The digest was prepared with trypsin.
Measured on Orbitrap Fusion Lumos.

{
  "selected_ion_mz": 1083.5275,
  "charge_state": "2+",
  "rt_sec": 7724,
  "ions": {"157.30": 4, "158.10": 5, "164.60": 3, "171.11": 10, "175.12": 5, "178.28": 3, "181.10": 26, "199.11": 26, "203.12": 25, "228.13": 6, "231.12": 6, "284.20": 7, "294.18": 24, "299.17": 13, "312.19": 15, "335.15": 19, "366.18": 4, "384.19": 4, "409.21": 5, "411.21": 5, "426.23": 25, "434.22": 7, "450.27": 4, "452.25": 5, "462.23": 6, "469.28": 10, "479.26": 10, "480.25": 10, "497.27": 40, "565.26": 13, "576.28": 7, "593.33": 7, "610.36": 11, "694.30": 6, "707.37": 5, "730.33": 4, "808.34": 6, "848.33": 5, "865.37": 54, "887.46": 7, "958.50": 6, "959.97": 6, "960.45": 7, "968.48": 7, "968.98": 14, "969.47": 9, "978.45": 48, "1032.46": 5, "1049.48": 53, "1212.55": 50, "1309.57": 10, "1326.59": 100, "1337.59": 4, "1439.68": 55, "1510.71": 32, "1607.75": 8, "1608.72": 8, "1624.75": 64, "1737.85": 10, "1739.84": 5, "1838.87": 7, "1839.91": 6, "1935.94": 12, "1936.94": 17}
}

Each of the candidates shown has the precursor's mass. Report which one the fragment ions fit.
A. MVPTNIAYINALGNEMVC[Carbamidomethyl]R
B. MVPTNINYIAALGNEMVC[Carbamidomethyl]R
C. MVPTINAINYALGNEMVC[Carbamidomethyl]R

MVPTINAINYALGNEMVC[Carbamidomethyl]R, listed as C. b and y ions matched in the spectrum: 16 for A, 15 for B and 18 for C.

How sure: very strong, 99%
Identified fragments: int(LG) = 171.11; y1 = 175.12; int(PT-H2O) = 181.10; int(PT) = 199.11; a2 = 203.12; int(IN) = 228.13; b2 = 231.12; int(PTI-H2O) = 294.18; int(INA) = 299.17; int(PTI) = 312.19; y2 = 335.15; b4-H2O = 411.21; int(PTIN) = 426.23; y3 = 434.22; int(AINY) = 462.23; int(PTINA) = 497.27; y4 = 565.26; int(PTINAI) = 610.36; y5 = 694.30; y6 = 808.34; y7-NH3 = 848.33; y7 = 865.37; y17^2 = 968.48; y17^2 M+1 = 968.98; y8 = 978.45; y9-NH3 = 1032.46; y9 = 1049.48; y10 = 1212.55; y11-NH3 = 1309.57; y11 = 1326.59; y12 = 1439.68; y13 = 1510.71; y14 = 1624.75; y15 = 1737.85; y17 = 1935.94; y17 M+1 = 1936.94